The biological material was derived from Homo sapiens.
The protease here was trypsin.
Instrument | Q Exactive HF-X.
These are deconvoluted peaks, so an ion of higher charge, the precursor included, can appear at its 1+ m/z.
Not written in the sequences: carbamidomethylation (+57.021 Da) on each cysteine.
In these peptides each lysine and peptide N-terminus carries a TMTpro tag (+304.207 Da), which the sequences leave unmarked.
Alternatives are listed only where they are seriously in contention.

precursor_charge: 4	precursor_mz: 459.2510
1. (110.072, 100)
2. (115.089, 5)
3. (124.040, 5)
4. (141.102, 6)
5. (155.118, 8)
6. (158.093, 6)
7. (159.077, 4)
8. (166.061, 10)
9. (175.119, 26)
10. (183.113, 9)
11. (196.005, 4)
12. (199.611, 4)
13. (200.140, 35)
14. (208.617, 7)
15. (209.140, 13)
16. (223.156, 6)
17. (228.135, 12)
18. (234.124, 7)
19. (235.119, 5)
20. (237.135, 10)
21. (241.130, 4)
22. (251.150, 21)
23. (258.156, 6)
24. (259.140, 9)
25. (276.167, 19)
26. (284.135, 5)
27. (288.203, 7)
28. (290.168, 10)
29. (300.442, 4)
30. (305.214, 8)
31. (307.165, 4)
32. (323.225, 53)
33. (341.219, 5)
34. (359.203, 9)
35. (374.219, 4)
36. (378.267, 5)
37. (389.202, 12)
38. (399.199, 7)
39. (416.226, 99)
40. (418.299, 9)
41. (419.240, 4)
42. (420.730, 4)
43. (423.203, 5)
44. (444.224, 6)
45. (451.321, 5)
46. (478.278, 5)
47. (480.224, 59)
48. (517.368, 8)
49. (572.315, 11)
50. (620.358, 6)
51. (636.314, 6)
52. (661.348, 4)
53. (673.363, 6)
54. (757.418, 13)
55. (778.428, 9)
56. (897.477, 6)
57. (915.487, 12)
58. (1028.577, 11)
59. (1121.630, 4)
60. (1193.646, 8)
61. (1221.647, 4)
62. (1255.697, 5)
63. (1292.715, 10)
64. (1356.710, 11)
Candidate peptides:
#1 NLLHVTDTGVGM[+15.9949]TR (confidence 0.90)
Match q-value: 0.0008 | Source protein: Endoplasmin (HSP90B1, P14625) | Species: Homo sapiens | Neutral mass: 1832.975 Da | Order not shown by the fragments: N1-T8
Identified fragments: y1 = 175.119, y2 = 276.167, y3 = 423.203, y4 = 480.224, y6 = 636.314, b9 = 1255.697, y1-NH3 = 158.093, y2-H2O = 258.156, y2-NH3 = 259.140, y3-CH4SO = 359.203, y4-CH4SO = 416.226, y6-CH4SO = 572.315, y7-CH4SO = 673.363, immonium H = 110.072, whole tag = 305.214